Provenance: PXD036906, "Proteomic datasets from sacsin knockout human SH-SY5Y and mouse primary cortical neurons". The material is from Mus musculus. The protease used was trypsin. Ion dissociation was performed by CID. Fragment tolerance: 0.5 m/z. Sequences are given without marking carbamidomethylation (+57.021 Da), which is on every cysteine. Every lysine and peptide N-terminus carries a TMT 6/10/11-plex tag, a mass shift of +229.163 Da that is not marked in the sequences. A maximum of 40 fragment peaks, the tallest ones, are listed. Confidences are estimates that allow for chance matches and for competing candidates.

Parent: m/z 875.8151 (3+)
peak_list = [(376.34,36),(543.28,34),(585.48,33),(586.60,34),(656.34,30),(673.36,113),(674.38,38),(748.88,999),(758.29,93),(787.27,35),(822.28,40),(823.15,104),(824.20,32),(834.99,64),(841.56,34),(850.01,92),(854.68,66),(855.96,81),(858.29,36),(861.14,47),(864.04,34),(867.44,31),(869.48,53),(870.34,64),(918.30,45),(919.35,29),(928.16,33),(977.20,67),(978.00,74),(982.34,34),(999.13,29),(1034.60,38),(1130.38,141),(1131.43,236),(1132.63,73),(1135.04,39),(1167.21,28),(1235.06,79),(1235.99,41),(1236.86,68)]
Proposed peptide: ELSACQPDIRDELPVPSIK (highly likely, 90%)
Modifications: only the fixed ones; Molecular formula: C109[13C]8H195N27[15N]2O36S; Precursor mass error: -0.6 ppm; Bond coverage: 7 of 18
Peak annotations: 748.88 -> y11^2 or b11-H2O^2, 1130.38 -> b8, 673.36 -> y4, 758.29 -> b11^2, 854.68 -> y13^2, 869.48 -> y6, 822.28 -> b12^2, 674.38 -> y4 M+1, 376.34 -> y1, 656.34 -> y4-NH3